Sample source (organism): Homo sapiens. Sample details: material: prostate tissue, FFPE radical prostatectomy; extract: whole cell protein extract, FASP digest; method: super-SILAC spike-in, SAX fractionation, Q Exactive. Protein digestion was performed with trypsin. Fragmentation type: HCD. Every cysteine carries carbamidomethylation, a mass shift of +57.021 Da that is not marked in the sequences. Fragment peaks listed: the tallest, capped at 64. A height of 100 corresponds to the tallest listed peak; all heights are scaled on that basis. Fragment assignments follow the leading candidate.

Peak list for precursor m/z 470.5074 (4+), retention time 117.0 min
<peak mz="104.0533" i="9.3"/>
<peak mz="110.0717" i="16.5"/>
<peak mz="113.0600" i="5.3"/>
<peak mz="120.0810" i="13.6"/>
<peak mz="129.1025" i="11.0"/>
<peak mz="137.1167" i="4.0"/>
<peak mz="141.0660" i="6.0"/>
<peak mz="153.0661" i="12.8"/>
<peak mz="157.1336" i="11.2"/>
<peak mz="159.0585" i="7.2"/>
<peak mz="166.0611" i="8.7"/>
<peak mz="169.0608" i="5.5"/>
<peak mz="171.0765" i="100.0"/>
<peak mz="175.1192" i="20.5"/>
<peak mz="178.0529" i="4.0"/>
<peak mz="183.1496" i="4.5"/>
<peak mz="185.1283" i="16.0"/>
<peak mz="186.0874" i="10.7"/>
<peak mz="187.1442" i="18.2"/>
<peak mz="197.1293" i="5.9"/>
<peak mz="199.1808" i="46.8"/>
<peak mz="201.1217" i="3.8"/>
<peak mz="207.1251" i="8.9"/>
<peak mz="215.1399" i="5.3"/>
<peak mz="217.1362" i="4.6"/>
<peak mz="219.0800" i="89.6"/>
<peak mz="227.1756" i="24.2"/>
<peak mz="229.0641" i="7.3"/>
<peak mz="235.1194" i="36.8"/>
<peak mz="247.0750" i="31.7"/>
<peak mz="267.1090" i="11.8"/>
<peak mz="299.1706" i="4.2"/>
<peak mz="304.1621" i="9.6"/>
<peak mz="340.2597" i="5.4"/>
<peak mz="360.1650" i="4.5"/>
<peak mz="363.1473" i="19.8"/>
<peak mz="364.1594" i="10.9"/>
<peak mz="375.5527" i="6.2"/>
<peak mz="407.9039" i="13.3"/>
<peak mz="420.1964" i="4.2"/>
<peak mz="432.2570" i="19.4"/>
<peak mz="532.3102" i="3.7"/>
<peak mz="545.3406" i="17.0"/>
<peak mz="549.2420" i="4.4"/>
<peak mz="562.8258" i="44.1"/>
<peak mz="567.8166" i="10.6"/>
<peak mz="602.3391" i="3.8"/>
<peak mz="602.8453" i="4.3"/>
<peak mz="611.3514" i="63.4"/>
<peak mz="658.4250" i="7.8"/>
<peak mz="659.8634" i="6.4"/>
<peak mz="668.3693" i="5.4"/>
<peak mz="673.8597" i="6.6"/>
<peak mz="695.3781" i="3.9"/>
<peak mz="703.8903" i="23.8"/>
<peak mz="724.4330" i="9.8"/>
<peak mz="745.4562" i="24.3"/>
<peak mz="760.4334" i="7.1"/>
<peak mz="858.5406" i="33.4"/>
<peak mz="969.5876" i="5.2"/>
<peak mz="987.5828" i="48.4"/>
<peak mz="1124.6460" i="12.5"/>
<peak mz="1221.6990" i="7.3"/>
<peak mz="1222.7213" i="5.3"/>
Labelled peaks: 104.0533 = Imm-M; 110.0717 = Imm-H; 157.1336 = int LA-CO; 175.1192 = y1+; 185.1283 = int LA; 186.0874 = int AN; 199.1808 = int LL-CO; 201.1217 = int LS; 207.1251 = int PH-CO; 219.0800 = a2+; 227.1756 = int LL; 229.0641 = b2-H2O+; 235.1194 = int PH; 247.0750 = b2+; 267.1090 = int HE; 299.1706 = int LAN; 304.1621 = y2+; 364.1594 = int PHE; 375.5527 = y9+++; 407.9039 = y10+++; 420.1964 = int ANPH; 432.2570 = y3+; 545.3406 = y4+; 562.8258 = y9++; 611.3514 = y10++; 658.4250 = y5+; 659.8634 = y11-NH3++; 668.3693 = y11++; 695.3781 = y12-NH3++; 703.8903 = y12++; 745.4562 = y6+; 760.4334 = y13++; 858.5406 = y7+; 987.5828 = y8+; 1124.6460 = y9+; 1221.6990 = y10+
Top hit: DMLLANPHELSLLKER
Conf.: 99%
Chemical formula: C82H139N23O25S | Monoisotopic mass: 1878.0033 Da | Mass error: -1.5 ppm | Intensity explained: 71% | Bond coverage: 14 of 15 | Protein: Protein DDI1 homolog 2 (DDI2, Q5TDH0) | Residues: 140-155 | Protein's organism: Homo sapiens | Neutral mass: 1878.000 Da | Order taken from the database: D1-M2